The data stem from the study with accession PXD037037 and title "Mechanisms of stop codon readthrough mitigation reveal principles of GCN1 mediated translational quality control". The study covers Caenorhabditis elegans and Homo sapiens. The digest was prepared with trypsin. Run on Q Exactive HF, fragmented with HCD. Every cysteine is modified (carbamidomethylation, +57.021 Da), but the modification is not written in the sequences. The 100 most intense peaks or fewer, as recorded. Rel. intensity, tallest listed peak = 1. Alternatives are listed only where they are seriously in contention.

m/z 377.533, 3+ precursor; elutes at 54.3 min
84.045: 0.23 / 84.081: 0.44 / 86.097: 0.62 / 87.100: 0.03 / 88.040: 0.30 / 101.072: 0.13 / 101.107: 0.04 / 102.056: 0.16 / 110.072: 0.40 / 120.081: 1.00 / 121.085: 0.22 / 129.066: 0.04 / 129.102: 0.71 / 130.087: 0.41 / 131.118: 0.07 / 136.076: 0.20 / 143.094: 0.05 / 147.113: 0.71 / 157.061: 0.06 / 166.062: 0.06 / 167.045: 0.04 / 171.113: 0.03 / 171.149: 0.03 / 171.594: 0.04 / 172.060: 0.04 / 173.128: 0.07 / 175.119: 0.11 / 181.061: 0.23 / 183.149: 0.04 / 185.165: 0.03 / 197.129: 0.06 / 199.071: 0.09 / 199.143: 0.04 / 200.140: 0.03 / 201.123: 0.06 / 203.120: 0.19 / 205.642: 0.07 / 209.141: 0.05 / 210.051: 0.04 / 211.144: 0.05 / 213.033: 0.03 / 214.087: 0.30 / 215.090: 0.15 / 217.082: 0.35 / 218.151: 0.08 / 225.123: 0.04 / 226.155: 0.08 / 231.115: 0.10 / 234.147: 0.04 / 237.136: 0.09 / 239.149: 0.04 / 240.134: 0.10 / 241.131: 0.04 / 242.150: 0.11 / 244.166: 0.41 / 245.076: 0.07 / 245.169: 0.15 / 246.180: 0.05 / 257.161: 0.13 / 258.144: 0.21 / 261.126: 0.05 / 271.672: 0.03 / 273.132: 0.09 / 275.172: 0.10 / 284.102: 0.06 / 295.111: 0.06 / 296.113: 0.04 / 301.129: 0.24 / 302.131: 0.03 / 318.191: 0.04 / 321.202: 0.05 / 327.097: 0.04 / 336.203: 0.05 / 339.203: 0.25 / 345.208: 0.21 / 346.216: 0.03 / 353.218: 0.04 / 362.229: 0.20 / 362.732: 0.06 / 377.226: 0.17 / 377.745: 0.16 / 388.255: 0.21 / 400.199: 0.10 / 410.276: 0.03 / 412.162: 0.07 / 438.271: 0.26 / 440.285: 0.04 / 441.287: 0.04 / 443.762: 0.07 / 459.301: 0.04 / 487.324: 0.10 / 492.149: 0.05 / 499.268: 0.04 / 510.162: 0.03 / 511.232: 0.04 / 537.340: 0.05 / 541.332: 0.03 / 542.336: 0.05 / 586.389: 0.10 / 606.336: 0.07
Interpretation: DEYHVVLQK
Posterior probability: 0.99
PTMs: none
Chemical formula: C51H79N13O16
Calculated mass: 1129.5768 Da
Bonds covered: 7 of 8
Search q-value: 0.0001
Protein: HMG box-containing protein 5 (hmg-5, Q94234)
Protein's organism: Caenorhabditis elegans
Neutral mass: 1129.577 Da
Order not fixed by the main ion series: D1-E2
Fragment assignments:
84.045: imm. E-H2O
84.081: imm. K-NH3
86.097: imm. L/I
87.100: imm. L/I isotope
88.040: a1
101.072: imm. Q
101.107: imm. K
102.056: imm. E
110.072: imm. H
129.102: y1-H2O
130.087: y1-NH3
136.076: imm. Y
147.113: y1
217.082: a2
244.166: y4^2
245.076: b2
257.161: y2-H2O
258.144: y2-NH3
275.172: y2
336.203: int(HVV)
362.229: y6^2
362.732: y6^2 isotope
388.255: y3
400.199: int(YHV)
440.285: int(VVLQ)
443.762: y7^2
487.324: y4
499.268: int(YHVV)
586.389: y5